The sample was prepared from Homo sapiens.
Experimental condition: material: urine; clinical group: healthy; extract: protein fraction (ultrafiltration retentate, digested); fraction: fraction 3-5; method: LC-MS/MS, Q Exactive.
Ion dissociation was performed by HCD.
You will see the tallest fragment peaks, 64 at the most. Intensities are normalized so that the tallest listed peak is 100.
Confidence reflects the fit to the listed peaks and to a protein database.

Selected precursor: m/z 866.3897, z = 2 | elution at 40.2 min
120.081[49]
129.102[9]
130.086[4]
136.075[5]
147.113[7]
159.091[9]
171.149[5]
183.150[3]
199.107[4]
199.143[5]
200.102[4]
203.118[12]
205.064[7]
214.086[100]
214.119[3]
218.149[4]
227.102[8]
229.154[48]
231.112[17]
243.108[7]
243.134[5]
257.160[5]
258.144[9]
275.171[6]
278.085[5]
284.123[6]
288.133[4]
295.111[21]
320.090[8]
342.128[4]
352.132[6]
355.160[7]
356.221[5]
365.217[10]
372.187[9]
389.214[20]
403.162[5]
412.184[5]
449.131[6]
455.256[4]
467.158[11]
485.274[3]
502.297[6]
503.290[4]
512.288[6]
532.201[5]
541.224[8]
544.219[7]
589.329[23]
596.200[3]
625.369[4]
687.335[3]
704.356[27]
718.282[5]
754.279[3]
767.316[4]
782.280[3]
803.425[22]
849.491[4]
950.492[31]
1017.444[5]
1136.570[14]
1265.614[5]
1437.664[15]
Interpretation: FM(+15.99)GDEWFVDSLNQK, high
Formula: C78H110N18O25S
Matched intensity: 57%
Protein: Lysosomal protective protein (CTSA, P10619)
Position in protein: 405-418
Protein's organism: Homo sapiens
Fragment ions:
120.081[49] [immonium F]
129.102[9] [y1-H2O]
130.086[4] [y1-NH3]
136.075[5] [?]
147.113[7] [y1]
159.091[9] [immonium W]
171.149[5] [?]
183.150[3] [?]
199.107[4] [?]
199.143[5] [?]
200.102[4] [?]
203.118[12] [?]
205.064[7] [internal-M(+15.99)G]
214.086[100] [?]
214.119[3] [?]
218.149[4] [?]
227.102[8] [?]
229.154[48] [?]
231.112[17] [b2-CH4SO]
243.108[7] [internal-NQ]
243.134[5] [?]
257.160[5] [y2-H2O]
258.144[9] [y2-NH3]
275.171[6] [y2]
278.085[5] [?]
284.123[6] [?]
288.133[4] [b3-CH4SO]
295.111[21] [b2]
320.090[8] [internal-M(+15.99)GD]
342.128[4] [?]
352.132[6] [b3]
355.160[7] [?]
356.221[5] [?]
365.217[10] [?]
372.187[9] [y3-NH3]
389.214[20] [y3]
403.162[5] [b4-CH4SO]
412.184[5] [?]
449.131[6] [internal-M(+15.99)GDE]
455.256[4] [?]
467.158[11] [b4]
485.274[3] [y4-NH3]
502.297[6] [y4]
503.290[4] [?]
512.288[6] [?]
532.201[5] [b5-CH4SO]
541.224[8] [?]
544.219[7] [?]
589.329[23] [y5]
596.200[3] [b5]
625.369[4] [?]
687.335[3] [y6-NH3]
704.356[27] [y6]
718.282[5] [b6-CH4SO]
754.279[3] [?]
767.316[4] [?]
782.280[3] [b6]
803.425[22] [y7]
849.491[4] [?]
950.492[31] [y8]
1017.444[5] [?]
1136.570[14] [y9]
1265.614[5] [y10]
1437.664[15] [y12]